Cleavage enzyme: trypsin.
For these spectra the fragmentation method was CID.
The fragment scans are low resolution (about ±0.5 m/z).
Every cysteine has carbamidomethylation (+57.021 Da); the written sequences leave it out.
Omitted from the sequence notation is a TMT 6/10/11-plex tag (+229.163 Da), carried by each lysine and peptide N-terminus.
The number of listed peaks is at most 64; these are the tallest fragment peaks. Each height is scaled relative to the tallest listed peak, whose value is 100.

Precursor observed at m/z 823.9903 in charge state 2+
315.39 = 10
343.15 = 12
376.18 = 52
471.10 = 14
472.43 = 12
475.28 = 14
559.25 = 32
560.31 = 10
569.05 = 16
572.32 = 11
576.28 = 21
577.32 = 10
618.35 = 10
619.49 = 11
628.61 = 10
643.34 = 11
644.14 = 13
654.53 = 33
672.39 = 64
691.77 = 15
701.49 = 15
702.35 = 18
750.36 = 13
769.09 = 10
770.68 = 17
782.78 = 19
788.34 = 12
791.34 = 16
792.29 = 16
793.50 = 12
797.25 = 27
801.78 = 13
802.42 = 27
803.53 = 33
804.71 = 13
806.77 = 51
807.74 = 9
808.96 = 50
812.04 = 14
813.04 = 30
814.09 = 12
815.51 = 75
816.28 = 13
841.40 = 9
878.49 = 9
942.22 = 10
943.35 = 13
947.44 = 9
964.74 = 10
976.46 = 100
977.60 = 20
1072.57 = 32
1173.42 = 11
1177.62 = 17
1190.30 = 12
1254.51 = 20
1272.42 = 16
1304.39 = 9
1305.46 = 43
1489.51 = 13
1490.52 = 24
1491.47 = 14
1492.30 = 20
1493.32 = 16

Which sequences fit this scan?
1. IQTELQETVK (confidence 99%)

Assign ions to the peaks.
a1+ at 315.39, b1+ at 343.15, y1+ at 376.18, b2+ at 471.10, y2+ at 475.28, b3+ at 572.32, y3+ at 576.28, y3+ isotope at 577.32, b4+ at 701.49